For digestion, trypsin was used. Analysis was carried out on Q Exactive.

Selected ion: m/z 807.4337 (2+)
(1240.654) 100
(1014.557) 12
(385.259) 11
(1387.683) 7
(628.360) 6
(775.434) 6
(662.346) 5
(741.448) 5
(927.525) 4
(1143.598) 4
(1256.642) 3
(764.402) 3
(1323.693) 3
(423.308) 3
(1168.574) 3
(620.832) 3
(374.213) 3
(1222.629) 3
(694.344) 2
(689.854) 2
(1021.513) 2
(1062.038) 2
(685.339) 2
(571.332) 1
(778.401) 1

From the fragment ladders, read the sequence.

A precursor at m/z 807.4337 with charge 2+ means a neutral mass of 1612.853 Da.

y ions in order from the C-terminus, measured from water plus a proton (19.018):
y(n) 385.259: +366.241 = unidentified residues
y(n) 571.332: +186.073 = W
y(n) 628.360: +57.028 = G
y(n) 741.448: +113.088 = L/I
y(n) 927.525: +186.077 = W
y(n) 1014.557: +87.032 = S
y(n) 1143.598: +129.041 = E
y(n) 1240.654: +97.056 = P
y(n) 1387.683: +147.029 = M(+15.99)
From the last y ion to the intact peptide (MH+): 226.18 = a mass that would fit L/I + L/I

The steps fix [226.18]M[Oxidation]PESWLGW[366.241], where a mass stands for residues that they leave open. Any L could be I.

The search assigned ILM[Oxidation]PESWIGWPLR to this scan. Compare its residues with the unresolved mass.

226.18 Da is IL, whose residues add up to 226.168.
366.241 Da is PLR, whose residues add up to 366.238.
Peptide mass: 1612.844 Da (calculated).

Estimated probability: 0.99
Annotated peaks: 374.213 (b3), 385.259 (y3), 571.332 (y4), 620.832 (y10 2+), 628.360 (y5), 662.346 (y11-CH4SO 2+), 685.339 (y11-H2O 2+), 694.344 (y11 2+), 741.448 (y6), 775.434 (parent-CH4SO 2+), 927.525 (y7), 1014.557 (y8), 1143.598 (y9), 1222.629 (y10-H2O), 1240.654 (y10), 1323.693 (y11-CH4SO), 1387.683 (y11)